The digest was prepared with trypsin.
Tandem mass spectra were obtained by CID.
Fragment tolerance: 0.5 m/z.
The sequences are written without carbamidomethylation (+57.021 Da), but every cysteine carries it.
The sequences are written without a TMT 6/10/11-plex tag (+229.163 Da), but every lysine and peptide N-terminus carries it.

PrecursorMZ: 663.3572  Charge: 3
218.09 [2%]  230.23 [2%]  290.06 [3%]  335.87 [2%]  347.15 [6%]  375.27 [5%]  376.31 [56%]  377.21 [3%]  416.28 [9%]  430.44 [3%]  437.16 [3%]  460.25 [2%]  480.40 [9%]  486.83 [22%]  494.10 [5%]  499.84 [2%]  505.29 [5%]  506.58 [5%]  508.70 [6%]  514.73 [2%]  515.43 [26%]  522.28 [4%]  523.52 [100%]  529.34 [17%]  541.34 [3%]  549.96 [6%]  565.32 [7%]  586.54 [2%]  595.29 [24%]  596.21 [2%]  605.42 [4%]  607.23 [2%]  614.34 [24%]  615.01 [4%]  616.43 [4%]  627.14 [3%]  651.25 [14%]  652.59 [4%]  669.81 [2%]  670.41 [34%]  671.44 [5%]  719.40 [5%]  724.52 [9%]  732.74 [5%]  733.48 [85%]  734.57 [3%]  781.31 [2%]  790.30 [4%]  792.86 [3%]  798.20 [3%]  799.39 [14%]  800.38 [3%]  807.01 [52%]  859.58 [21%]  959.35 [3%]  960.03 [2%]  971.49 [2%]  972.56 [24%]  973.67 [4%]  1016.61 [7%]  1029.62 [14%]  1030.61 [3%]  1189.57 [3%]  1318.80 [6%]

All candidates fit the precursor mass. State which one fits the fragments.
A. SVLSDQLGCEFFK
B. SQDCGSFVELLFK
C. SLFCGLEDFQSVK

(A)
Matched b and y ions per candidate: 18 for A, 3 for B and 3 for C.

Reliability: confident, 99%
Ion assignments: 335.87 (y3²⁺), 376.31 (y1), 377.21 (y1 M+1), 416.28 (b2), 430.44 (b6²⁺), 480.40 (y5²⁺), 486.83 (b7²⁺), 505.29 (y2-H2O), 508.70 (y6²⁺), 515.43 (b8²⁺), 523.52 (y2), 529.34 (b3), 565.32 (y7²⁺), 595.29 (b9²⁺), 616.43 (b4), 670.41 (y3), 671.44 (y3 M+1), 724.52 (b11-H2O²⁺), 733.48 (b11²⁺), 799.39 (y4), 800.38 (y4 M+1), 807.01 (b12²⁺), 859.58 (b6), 959.35 (y5), 972.56 (b7), 973.67 (b7 M+1), 1016.61 (y6), 1029.62 (b8), 1030.61 (b8 M+1), 1189.57 (b9), 1318.80 (b10)